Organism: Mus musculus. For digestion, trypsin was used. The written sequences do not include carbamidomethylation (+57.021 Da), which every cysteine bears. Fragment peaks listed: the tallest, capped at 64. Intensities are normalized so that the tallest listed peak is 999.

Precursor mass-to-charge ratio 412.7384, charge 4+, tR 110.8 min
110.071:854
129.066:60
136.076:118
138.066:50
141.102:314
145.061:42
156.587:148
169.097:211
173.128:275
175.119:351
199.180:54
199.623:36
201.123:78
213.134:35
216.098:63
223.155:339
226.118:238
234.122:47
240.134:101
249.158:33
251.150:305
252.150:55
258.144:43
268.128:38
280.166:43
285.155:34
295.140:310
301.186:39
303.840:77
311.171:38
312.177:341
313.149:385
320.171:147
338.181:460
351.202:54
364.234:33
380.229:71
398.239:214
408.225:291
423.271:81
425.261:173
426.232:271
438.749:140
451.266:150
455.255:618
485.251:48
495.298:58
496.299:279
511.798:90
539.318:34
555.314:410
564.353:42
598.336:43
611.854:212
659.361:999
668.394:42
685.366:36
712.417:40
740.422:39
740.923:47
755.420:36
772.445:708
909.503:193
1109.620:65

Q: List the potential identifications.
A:
1. PAGSLISLHIYALHR | 0.99

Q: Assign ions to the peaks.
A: 659.361 -> y_5; 110.071 -> H immonium; 772.445 -> y_6; 455.255 -> y_7^2+; 338.181 -> internal SLH; 555.314 -> y_9^2+; 313.149 -> b_4; 175.119 -> y_1; 312.177 -> y_2; 223.155 -> internal LH-CO; 141.102 -> a_2; 295.140 -> b_4-H2O; 251.150 -> internal LH; 408.225 -> b_5-H2O; 496.299 -> y_4; 173.128 -> internal SL-CO; 426.232 -> b_5; 226.118 -> b_3; 398.239 -> a_5; 611.854 -> y_10^2+; 169.097 -> b_2; 909.503 -> y_7; 425.261 -> y_3; 451.266 -> internal ISLH; 320.171 -> internal SLH-H2O; 438.749 -> b_9^2+; 136.076 -> Y immonium; 240.134 -> internal GSL-H2O; 511.798 -> y_8^2+; 201.123 -> internal SL; 303.840 -> y_7^3+; 1109.620 -> y_9; 216.098 -> internal AGS; 129.066 -> internal AG; 485.251 -> internal HIYA; 740.923 -> y_13^2+ M+1; 258.144 -> internal GSL; 668.394 -> y_11^2+; 145.061 -> internal GS; 740.422 -> y_13^2+; 755.420 -> y_6-NH3; 213.134 -> y_3^2+; 539.318 -> b_6; 285.155 -> a_4; 364.234 -> internal LHI